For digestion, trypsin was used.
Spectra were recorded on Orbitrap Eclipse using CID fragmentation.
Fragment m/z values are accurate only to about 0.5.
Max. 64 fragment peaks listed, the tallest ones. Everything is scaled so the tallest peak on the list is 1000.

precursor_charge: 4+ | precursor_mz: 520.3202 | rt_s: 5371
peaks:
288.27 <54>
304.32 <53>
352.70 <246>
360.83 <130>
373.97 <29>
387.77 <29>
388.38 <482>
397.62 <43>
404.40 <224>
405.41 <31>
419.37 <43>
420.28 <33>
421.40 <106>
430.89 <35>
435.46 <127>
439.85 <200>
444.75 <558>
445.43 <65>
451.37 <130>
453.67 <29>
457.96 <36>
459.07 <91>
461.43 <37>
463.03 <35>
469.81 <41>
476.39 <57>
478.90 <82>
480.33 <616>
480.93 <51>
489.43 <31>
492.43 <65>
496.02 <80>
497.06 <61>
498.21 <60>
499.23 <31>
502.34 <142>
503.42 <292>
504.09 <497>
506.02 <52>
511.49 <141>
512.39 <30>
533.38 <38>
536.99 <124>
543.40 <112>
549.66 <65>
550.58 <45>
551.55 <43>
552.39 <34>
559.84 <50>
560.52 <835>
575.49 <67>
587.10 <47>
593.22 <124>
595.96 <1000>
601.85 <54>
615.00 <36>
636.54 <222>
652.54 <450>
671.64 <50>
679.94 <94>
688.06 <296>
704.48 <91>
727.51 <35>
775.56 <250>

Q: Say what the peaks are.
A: 451.37 = y1 +K(tmtpro), 360.83 = y3(2+) +LR, 404.40 = y4(2+) +S, 439.85 = y5(2+) +A, 560.52 = y7(2+) +LQ, 595.96 = y8(2+) +A, 652.54 = y9(2+) +L, 435.46 = y9(3+), 688.06 = y10(2+) +A, 502.34 = y11(3+) +E, 575.49 = b3 +(tmtpro)-AQA, 704.48 = b4 +E, 775.56 = b5 +A, 388.38 = b5(2+), 480.33 = b7(2+) +LA, 536.99 = b8(2+) +L, 636.54 = b10(2+) +QA, 679.94 = b11(2+) +S, 476.39 = a2, 504.09 = y6(2+) or b2

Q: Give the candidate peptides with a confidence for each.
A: (tmtpro)-AQAEALALQASLRK(tmtpro) (secure, 99%)

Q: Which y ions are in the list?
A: y1, y3, y4, y5, y7, y8, y9, y10 and y11.